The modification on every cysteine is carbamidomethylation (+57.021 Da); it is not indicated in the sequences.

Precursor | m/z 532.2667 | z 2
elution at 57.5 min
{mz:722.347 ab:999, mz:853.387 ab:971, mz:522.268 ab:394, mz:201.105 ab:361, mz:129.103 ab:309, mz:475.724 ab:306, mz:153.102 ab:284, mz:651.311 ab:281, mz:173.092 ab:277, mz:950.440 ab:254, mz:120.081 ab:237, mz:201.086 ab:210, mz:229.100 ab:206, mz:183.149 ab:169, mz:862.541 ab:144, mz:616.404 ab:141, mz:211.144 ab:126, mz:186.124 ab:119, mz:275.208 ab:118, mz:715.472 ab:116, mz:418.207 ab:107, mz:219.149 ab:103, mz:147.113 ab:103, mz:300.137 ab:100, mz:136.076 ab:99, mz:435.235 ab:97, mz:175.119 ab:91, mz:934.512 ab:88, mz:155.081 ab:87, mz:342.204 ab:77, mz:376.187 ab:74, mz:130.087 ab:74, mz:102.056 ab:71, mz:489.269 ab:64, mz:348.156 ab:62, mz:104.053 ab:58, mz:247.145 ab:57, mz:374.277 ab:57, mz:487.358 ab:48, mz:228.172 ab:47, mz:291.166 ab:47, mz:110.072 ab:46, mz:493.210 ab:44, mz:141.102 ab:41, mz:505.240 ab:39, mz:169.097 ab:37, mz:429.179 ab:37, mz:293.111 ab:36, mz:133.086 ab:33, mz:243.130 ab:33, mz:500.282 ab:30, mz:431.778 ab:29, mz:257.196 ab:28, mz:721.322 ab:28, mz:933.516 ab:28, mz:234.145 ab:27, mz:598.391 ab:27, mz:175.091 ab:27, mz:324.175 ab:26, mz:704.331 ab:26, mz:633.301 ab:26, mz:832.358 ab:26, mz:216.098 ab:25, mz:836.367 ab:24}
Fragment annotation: 102.06 Imm-E; 104.05 Imm-M; 136.08 Imm-Y; 175.12 y1; 183.15 a2; 201.11 int PM-CO; 211.14 b2; 229.10 int PM; 300.14 int PMA; 324.18 b3-H2O; 418.21 y3-NH3; 429.18 int PMAE; 435.24 y3; 475.72 y8 2+; 505.24 y4-NH3; 522.27 y4; 633.30 y5-H2O; 651.31 y5; 704.33 y6-H2O; 722.35 y6; 836.37 y7-NH3; 853.39 y7; 950.44 y8
Candidate peptides: {"LPMAESPYR": 0.99}
Mods: none | Chemical formula: C47H74N12O14S | Intensity explained: 58% | Bond coverage: 7 of 8 | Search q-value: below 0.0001 | Protein: Carbon starvation protein A (cstA, A0AAI8QGU2) | Organism: Helicobacter cinaedi | Precursor neutral mass: 1062.519 Da | Residues whose order the peaks leave open: P7-Y8
Probably mixed in: AEFVELVKK (2+), giving 147.11 y1; 201.09 b2; 275.21 y2; 348.16 b3; 374.28 y3; 487.36 y4; 616.40 y5; 715.47 y6; 862.54 y7

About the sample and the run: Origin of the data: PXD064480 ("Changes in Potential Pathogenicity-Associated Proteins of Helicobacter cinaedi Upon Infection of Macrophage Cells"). Organism: Helicobacter cinaedi CCUG 18818 = ATCC BAA-847. The protein sample was treated with trypsin for digestion. Analysis was carried out on Q Exactive HF.